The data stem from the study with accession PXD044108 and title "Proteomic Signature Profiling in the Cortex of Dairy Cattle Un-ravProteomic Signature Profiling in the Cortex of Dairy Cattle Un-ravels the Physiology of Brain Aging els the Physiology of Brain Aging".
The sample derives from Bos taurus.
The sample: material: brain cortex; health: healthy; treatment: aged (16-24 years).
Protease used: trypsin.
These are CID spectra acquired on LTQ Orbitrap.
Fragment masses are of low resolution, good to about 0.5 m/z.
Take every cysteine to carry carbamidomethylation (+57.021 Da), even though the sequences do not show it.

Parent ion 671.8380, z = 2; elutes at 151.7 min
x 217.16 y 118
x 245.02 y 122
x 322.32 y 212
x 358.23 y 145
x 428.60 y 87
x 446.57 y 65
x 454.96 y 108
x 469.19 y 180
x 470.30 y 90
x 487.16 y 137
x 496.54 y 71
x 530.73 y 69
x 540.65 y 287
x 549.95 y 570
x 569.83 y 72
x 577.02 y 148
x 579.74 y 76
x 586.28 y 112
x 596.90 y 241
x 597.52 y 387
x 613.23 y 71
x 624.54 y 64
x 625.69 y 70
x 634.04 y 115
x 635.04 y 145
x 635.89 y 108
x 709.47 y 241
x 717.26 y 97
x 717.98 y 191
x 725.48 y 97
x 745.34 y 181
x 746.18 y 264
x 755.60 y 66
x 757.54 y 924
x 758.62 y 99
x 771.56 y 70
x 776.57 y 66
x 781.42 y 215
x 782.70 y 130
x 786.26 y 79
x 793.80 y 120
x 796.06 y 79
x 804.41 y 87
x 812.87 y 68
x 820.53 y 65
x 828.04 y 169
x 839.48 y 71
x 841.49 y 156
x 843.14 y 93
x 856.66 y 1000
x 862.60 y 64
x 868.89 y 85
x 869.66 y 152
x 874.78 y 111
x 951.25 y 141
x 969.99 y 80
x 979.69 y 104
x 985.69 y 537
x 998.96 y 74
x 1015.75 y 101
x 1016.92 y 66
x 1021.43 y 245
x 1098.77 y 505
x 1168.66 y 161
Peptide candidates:
#1 MLLEVCQFFR	0.99
Elemental formula: C61H95N15O15S2 | Calculated monoisotopic mass: 1341.6573 Da | Precursor error: +3.0 ppm | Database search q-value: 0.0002 | Protein match: Spectrin beta chain (SPTB, F1MKE9) | Taxon: Bos taurus | Neutral mass: 1341.661 Da
Peak assignments:
a2+	217.16
b2+	245.02
y2+	322.32
b3+	358.23
y3+ or b4-H2O+	469.19
b4+	487.16
y8++	549.95
b5+	586.28
y4+	597.52
y5+	757.54
y5+ M+1	758.62
y6-NH3+	839.48
y6+	856.66
y7+	985.69
b8+	1021.43
y8+	1098.77
b9+	1168.66